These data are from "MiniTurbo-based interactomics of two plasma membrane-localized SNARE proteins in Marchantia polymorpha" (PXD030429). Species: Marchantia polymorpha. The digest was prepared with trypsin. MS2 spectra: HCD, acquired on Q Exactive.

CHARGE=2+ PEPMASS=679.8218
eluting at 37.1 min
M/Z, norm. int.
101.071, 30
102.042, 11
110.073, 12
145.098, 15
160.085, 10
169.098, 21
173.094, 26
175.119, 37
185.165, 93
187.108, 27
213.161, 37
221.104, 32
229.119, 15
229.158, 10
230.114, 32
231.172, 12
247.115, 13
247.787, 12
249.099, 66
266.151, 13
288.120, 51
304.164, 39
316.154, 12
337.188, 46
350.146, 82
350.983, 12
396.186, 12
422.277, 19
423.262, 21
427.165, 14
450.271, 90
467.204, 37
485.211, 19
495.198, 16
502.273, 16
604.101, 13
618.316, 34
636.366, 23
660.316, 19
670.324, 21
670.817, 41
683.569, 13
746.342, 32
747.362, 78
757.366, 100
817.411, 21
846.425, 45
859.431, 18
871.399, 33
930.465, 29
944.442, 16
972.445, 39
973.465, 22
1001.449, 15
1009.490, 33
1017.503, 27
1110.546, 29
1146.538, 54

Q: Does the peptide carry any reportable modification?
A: Yes, carbamidomethylation on C9.

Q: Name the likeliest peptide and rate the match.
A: TADVTNPPC(+57.02)VER
Match probability: 99%
Not ruled out: none

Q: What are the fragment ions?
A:
- a2, 145.10
- b2, 173.09
- y1, 175.12
- b3, 288.12
- y2, 304.16
- int DVT, 316.15
- y5, 660.32
- p-H2O^2, 670.82
- y6, 757.37
- y7, 871.40
- y8, 972.45

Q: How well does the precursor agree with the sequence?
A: Referenced to the computed m/z of 679.8221, the error is -0.4 ppm.

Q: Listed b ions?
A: b2 and b3.

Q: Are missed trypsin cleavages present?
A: The peptide contains none.